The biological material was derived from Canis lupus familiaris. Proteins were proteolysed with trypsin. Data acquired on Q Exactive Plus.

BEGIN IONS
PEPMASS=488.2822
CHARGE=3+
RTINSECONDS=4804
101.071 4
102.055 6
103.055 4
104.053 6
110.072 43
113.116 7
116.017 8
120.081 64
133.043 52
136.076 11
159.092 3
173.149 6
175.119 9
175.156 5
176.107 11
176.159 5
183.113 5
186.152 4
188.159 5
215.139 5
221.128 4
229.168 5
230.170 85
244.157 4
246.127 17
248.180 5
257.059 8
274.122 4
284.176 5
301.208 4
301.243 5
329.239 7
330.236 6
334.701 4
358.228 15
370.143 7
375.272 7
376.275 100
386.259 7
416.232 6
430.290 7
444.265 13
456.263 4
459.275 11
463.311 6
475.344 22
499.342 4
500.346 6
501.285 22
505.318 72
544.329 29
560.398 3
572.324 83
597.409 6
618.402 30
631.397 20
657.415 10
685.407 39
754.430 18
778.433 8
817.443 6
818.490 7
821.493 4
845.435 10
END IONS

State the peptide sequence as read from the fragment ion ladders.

Precursor m/z 488.2822 at 3+ works out to 1461.825 Da neutral mass.

Starting from water plus a proton (19.018), the y series reads from the C-terminus:
y1 376.275: +357.257 = K(+229.16)
y2 505.318: +129.043 = E
y3 618.402: +113.084 = L/I
y4 778.433: +160.031 = C(+57.02)
From the last y ion to the intact peptide (MH+): 684.40 = an unread stretch

b-ion ladder, read starting at the N-terminus, from a single proton (1.007):
b1 329.239: +328.232 = V with the terminal +229.16
b2 444.265: +115.026 = D
b3 501.285: +57.020 = G
b4 572.324: +71.039 = A
b5 685.407: +113.083 = L/I
b6 845.435: +160.028 = C(+57.02)
Remainder from the last b ion to MH+ minus water: 599.39 = an unread stretch

Answer: the peptide is (tmt)-VDGALC(cam)IEK(tmt), with calculated mass 1461.827 Da. The ladders do not distinguish L from I.

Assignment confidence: firm
Assignments: 376.28 is y1 +K(tmt); 505.32 is y2 +E; 618.40 is y3 +I; 778.43 is y4 +C(cam); 329.24 is b1 +(tmt)-V; 444.27 is b2 +D; 501.29 is b3 +G; 572.32 is b4 +A; 685.41 is b5 +L; 845.44 is b6 +C(cam); 244.16 is y2-H2O^2+; 301.24 is a1; 544.33 is a4; 657.42 is a5; 817.44 is a6; 102.06 is E immonium; 133.04 is C(cam) immonium; 230.17 is cleaved tag